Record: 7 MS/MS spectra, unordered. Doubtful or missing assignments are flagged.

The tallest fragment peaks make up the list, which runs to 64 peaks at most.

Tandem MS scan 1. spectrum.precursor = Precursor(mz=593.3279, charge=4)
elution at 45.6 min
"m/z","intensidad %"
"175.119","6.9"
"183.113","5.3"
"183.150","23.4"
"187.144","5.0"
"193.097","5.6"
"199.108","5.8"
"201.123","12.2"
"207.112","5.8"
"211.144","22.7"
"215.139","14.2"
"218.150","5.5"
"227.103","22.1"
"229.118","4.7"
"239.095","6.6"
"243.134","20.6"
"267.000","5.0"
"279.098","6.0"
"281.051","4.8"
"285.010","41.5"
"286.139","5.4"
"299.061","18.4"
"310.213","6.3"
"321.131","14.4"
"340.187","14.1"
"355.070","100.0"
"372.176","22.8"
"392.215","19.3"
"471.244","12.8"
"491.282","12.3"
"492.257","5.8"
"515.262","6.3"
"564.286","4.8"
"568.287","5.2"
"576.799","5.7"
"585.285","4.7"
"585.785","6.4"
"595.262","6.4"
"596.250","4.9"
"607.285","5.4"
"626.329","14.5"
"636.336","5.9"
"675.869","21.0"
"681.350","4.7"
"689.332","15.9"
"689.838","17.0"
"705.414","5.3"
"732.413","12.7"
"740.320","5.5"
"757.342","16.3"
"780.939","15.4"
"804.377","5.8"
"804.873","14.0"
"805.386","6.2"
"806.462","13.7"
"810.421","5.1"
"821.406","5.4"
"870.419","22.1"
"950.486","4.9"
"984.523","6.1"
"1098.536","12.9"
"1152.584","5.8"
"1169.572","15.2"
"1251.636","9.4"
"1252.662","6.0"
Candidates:
- IEEVPELPLVVEDKVEGYK(cam)K - uncertain, 40%
- IEEVPELPLVVEDKVE(cam)GYKK - outside chance, 25%
The doubt is over which residue is modified.
Precursor neutral mass: 2369.282 Da
Peak annotations, assuming the first: {"215.139": "a2", "243.134": "b2", "286.139": "VEG internal", "310.213": "PLV internal", "340.187": "PEL internal", "372.176": "b3", "471.244": "b4", "568.287": "b5", "576.799": "y9 2+", "626.329": "y10 2+", "675.869": "y11 2+", "681.350": "y5", "732.413": "y12 2+", "780.939": "y13 2+", "810.421": "b7", "1152.584": "y9", "1251.636": "y10"}

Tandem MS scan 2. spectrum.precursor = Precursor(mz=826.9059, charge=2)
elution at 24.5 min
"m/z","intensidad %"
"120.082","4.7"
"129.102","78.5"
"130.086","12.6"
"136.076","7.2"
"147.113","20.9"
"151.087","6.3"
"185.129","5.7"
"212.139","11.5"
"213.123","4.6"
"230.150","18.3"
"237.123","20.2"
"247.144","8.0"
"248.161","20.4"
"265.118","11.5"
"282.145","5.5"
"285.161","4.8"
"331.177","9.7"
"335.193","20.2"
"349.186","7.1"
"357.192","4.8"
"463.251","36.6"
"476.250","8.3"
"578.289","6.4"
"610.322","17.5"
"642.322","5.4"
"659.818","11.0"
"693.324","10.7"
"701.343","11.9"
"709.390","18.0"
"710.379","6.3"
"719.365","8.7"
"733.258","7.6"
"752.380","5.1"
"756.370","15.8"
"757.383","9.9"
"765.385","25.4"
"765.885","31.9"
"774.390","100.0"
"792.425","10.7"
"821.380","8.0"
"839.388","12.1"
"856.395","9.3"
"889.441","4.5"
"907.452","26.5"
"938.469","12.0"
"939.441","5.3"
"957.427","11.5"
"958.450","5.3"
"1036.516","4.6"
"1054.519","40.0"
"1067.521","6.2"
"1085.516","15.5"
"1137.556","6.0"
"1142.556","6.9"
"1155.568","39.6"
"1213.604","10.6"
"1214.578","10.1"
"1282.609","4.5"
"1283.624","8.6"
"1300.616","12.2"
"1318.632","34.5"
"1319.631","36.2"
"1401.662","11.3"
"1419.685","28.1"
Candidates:
- KTYTFDM(cam)VFGASTK - uncertain, 40%
Precursor neutral mass: 1651.797 Da
Peak annotations: {"120.082": "imm. F", "129.102": "y1-H2O", "130.086": "y1-NH3", "136.076": "imm. Y", "147.113": "y1", "212.139": "b2-H2O", "213.123": "b2-NH3", "230.150": "b2", "248.161": "y2", "335.193": "y3", "463.251": "y5", "476.250": "b4-H2O", "610.322": "y6", "659.818": "b11 2+", "709.390": "y7", "1300.616": "b11-H2O"}

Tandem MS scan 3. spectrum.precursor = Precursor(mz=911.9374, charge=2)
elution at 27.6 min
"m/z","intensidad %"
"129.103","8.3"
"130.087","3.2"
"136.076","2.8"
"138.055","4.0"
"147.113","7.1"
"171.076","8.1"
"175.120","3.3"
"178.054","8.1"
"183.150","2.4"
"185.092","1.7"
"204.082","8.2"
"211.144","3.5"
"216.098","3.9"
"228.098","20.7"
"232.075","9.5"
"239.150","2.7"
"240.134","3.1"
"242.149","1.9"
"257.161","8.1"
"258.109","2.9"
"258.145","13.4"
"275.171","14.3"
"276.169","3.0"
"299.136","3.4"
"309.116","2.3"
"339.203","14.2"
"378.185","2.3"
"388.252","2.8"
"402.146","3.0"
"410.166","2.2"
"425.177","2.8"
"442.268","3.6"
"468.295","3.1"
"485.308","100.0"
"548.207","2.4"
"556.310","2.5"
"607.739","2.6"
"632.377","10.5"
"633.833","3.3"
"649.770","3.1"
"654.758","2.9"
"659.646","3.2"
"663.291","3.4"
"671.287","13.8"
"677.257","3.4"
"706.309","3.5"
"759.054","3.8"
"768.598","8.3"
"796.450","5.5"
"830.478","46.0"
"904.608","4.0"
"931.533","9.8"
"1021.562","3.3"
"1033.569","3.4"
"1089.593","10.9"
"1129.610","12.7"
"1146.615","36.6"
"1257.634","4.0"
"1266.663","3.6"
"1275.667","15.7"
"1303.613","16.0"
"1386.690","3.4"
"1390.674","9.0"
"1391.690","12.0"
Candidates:
- GC(pam)TSQEGGTTPTFPIQK - favoured, 75%
Precursor neutral mass: 1821.860 Da
Peak annotations: {"129.103": "y1-H2O", "130.087": "y1-NH3", "147.113": "y1", "183.150": "PI-CO internal", "204.082": "a2", "211.144": "PI internal", "216.098": "SQ internal", "232.075": "b2", "242.149": "IQ internal", "257.161": "y2-H2O", "258.109": "QE internal", "258.145": "y2-NH3", "275.171": "y2", "339.203": "PIQ internal", "388.252": "y3", "402.146": "b4-H2O", "485.308": "y4", "548.207": "b5", "556.310": "PTFPI internal", "632.377": "y5", "677.257": "b6", "830.478": "y7", "931.533": "y8", "1089.593": "y10", "1146.615": "y11", "1257.634": "y12-H2O", "1275.667": "y12", "1386.690": "y13-NH3"}

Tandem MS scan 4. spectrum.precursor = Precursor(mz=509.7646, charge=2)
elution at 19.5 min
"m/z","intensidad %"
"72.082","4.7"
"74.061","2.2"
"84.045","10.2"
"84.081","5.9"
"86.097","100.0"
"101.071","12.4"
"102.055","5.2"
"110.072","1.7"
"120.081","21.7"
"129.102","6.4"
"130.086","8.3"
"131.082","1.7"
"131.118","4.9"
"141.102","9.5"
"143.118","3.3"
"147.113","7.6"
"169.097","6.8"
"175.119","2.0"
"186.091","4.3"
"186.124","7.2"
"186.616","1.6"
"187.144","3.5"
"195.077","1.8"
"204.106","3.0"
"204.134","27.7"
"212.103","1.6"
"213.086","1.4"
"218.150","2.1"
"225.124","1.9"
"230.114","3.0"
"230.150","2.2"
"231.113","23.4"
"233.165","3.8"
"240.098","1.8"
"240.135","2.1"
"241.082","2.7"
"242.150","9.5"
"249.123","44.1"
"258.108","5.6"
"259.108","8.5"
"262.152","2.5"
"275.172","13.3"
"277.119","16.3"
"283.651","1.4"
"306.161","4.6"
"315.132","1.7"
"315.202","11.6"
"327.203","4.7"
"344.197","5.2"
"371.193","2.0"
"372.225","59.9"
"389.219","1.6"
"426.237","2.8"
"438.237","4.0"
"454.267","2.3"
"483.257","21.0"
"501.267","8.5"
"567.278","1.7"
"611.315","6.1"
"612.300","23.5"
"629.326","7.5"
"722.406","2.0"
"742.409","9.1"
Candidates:
- EFIQEPAK(cam) - outside chance, 25%
- EFIQE(cam)PAK - outside chance, 20%
The doubt is over which residue is modified.
Precursor neutral mass: 1017.515 Da
Peak annotations, assuming the first: {"84.045": "imm. E-H2O", "86.097": "imm. L/I", "101.071": "imm. Q", "102.055": "a1", "120.081": "imm. F", "141.102": "PA-CO internal", "169.097": "PA internal", "186.124": "y1-H2O", "204.134": "y1", "230.114": "QE-CO internal", "240.098": "QE-H2O internal", "242.150": "IQ internal", "249.123": "a2", "258.108": "QE internal", "259.108": "b2-H2O", "275.172": "y2", "277.119": "b2", "306.161": "y5-H2O 2+", "371.193": "IQE internal", "372.225": "y3", "389.219": "FIQ internal", "483.257": "y4-H2O", "501.267": "y4", "611.315": "y5-H2O", "612.300": "y5-NH3", "629.326": "y5", "742.409": "y6"}

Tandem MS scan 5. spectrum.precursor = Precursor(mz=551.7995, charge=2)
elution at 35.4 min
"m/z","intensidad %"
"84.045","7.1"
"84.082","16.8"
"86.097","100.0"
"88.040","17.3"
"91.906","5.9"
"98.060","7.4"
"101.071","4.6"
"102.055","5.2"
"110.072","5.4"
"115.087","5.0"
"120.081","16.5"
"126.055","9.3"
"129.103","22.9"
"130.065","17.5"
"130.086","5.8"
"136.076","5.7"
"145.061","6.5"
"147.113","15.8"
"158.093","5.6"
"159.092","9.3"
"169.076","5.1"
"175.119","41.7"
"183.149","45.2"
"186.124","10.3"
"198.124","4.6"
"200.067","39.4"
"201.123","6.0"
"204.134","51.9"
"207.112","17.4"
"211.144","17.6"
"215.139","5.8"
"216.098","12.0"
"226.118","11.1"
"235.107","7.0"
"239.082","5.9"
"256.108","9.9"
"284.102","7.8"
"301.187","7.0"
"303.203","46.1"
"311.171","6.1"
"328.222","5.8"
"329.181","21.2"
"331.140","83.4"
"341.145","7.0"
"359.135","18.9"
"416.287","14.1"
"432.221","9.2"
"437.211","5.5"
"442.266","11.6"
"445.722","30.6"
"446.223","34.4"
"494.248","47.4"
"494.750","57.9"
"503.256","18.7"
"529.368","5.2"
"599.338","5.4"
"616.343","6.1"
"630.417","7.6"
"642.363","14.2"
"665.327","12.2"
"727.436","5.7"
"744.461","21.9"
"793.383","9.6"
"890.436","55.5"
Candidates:
- (cam)-DWNTLIVGK - uncertain, 50%
- D(cam)WNTLIVGK - outside chance, 20%
The doubt is over which residue is modified.
Precursor neutral mass: 1101.584 Da
Peak annotations, assuming the first: {"84.082": "imm. K-NH3", "86.097": "imm. L/I", "88.040": "imm. D", "129.103": "y1-H2O", "130.086": "y1-NH3", "145.061": "a1", "147.113": "y1", "159.092": "imm. W", "186.124": "y2-H2O", "204.134": "y2", "303.203": "y3", "311.171": "NTL-H2O internal", "328.222": "TLI internal", "329.181": "NTL internal", "331.140": "a2", "359.135": "b2", "416.287": "y4", "442.266": "NTLI internal", "529.368": "y5", "630.417": "y6", "727.436": "y7-NH3", "744.461": "y7"}

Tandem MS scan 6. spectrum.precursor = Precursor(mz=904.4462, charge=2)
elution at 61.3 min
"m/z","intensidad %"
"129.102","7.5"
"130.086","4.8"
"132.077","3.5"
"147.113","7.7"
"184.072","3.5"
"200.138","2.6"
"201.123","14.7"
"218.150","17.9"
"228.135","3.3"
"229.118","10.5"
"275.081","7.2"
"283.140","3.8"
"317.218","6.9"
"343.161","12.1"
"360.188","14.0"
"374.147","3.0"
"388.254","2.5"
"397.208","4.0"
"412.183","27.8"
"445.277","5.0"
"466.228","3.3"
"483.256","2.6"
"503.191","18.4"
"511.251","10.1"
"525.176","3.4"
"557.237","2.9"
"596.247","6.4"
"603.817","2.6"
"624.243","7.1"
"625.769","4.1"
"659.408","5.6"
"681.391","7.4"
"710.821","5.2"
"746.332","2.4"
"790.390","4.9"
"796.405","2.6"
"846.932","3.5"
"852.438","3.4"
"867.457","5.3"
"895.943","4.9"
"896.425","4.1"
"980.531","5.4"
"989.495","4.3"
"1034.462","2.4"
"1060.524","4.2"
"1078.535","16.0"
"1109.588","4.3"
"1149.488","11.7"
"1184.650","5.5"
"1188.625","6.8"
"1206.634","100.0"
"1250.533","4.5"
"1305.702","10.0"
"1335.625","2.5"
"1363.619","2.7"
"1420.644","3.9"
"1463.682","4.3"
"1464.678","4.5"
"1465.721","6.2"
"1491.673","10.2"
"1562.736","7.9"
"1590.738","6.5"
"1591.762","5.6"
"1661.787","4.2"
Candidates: not identified
Precursor neutral mass: 1806.878 Da

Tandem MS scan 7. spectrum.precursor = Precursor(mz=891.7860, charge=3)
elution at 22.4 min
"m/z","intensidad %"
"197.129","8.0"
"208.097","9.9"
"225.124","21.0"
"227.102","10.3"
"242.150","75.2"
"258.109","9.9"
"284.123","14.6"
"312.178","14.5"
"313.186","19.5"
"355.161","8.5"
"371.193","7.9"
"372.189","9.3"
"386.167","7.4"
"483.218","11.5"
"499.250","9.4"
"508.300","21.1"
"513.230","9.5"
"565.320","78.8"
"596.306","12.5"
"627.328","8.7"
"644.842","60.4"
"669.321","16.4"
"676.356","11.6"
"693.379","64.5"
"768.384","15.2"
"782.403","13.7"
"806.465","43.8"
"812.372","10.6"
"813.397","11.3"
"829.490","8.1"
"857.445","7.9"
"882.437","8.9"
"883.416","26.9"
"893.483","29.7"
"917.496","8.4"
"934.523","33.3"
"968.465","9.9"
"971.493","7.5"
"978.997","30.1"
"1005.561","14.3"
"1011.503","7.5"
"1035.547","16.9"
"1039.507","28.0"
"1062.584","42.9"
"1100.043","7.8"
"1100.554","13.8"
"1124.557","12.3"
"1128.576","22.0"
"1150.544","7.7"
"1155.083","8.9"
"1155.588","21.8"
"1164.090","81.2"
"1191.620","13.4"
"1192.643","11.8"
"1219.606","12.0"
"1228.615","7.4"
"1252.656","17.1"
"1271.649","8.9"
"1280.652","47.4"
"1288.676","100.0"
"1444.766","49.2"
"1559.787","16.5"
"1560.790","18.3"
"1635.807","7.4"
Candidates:
- IQAGEIGEMK(cam)DGVPEGAQLQGPVHR - outside chance, 30%
- IQAGEIGEM(cam)KDGVPEGAQLQGPVHR - outside chance, 20%
- IQAGEIGE(cam)MKDGVPEGAQLQGPVHR - outside chance, 20%
The doubt is over which residue is modified.
Precursor neutral mass: 2672.336 Da
Peak annotations, assuming the first: {"197.129": "VP internal", "225.124": "b2-NH3", "227.102": "PE internal", "242.150": "b2", "258.109": "AGE internal", "284.123": "PEG internal", "312.178": "y2", "313.186": "b3", "355.161": "PEGA internal", "371.193": "AGEI internal", "386.167": "QAGE internal", "483.218": "PEGAQ internal", "499.250": "b5", "508.300": "y4", "565.320": "y5", "596.306": "PEGAQL internal", "644.842": "y12 2+", "676.356": "y6-NH3", "693.379": "y6", "806.465": "y7", "917.496": "y8-NH3", "934.523": "y8", "1005.561": "y9", "1062.584": "y10", "1191.620": "y11", "1271.649": "y12-NH3", "1288.676": "y12", "1444.766": "y14", "1559.787": "y15", "1560.790": "y15 iso1"}

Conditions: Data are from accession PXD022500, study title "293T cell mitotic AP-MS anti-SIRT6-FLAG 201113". Taxon: Homo sapiens. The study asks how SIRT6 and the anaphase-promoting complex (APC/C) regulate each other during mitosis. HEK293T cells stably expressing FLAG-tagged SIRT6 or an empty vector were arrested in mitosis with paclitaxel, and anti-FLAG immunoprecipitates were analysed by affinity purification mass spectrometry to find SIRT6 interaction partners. Experimental condition: strain: HEK293T; material: cells; treatment: paclitaxel (mitotic arrest); time: mitosis; medium: DMEM with 10% fetal bovine serum; extract: anti-FLAG immunoprecipitation, in-gel digest. For digestion, trypsin was used. Instrument: Q Exactive HF; fragmentation: HCD.